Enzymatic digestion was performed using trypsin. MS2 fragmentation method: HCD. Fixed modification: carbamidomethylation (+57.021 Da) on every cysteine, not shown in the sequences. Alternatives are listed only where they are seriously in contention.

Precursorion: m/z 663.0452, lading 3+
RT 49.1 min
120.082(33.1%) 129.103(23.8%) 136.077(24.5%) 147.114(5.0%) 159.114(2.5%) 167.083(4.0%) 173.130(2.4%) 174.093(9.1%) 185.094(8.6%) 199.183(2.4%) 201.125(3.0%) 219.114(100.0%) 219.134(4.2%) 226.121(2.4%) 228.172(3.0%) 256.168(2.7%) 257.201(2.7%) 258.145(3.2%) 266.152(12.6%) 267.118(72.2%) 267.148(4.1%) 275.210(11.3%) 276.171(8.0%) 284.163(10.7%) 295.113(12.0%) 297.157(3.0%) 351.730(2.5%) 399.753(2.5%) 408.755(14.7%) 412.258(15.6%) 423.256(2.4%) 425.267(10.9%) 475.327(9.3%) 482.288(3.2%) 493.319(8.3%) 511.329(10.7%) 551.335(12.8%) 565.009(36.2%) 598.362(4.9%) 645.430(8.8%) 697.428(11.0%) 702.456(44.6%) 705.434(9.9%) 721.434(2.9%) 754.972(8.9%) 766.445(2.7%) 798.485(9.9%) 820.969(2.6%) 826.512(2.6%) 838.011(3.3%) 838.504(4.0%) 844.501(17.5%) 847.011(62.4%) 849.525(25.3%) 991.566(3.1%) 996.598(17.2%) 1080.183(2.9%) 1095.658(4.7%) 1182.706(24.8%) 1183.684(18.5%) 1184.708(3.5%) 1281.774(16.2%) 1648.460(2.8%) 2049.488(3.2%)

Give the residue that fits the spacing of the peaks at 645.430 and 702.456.
A difference of 57.026 is observed; it matches glycine (G), residue mass 57.021.

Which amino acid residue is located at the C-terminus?
K = lysine.

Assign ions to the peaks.
147.114 (y1 +K); 275.210 (y2 +K); 475.327 (y4 +SI); 645.430 (y6 +GL); 702.456 (y7 +G); 351.730 (y7++); 849.525 (y8 +F); 425.267 (y8++); 996.598 (y9 +F); 1095.658 (y10 +V); 1182.706 (y11 +S); 1281.774 (y12 +V); 705.434 (y13++ +K); 754.972 (y14++ +V); 798.485 (y15++ +S); 847.011 (y16++ +P); 565.009 (y16+++); 295.113 (b2 +YM); 129.103 (y1-H2O); 257.201 (y2-H2O); 838.011 (y16-H2O++); 838.504 (y16-NH3++); 267.118 (a2); 167.083 (int(PS-H2O)); 173.130 (int(LS-CO)); 185.094 (int(PS)); 201.125 (int(LS)); 228.172 (int(VK)); 258.145 (int(GLS)); 266.152 (int(PSV-H2O)); 284.163 (int(PSV)); 412.258 (int(PSVK)); 511.329 (int(PSVKV)); 598.362 (int(PSVKVS)); 120.082 (immonium F); 136.077 (immonium Y)

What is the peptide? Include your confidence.
YMPSVKVSVFFGGLSIKK [high, 99%]